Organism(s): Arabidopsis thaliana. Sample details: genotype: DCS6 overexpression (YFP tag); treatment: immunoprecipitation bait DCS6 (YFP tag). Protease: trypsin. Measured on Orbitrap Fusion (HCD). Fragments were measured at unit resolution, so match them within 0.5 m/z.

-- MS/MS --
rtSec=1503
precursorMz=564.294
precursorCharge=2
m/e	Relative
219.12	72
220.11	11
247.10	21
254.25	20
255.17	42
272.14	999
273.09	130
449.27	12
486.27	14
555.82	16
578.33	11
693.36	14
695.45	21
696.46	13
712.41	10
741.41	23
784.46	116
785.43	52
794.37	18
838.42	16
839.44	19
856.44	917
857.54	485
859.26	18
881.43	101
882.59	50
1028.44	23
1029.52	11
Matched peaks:
856.44 → y8+
741.41 → b7+
272.14 → y2+ or b2+
857.54 → y8+ M+1
Peptide: RDAEGVLDPR
Reliability: almost certain, 99%
Competing matches: nothing close
Theoretical neutral mass: 1126.5731 Da; Intensity explained: 74%; Protein match: non-specific serine/threonine protein kinase (At4g02630, O22764); Residues: 387-396; Protein's organism: Arabidopsis thaliana; Observed mass: 1126.573 Da; Termini: one end was not made by the enzyme; Order taken from the database: R1-D2, A3-L7, D8-R10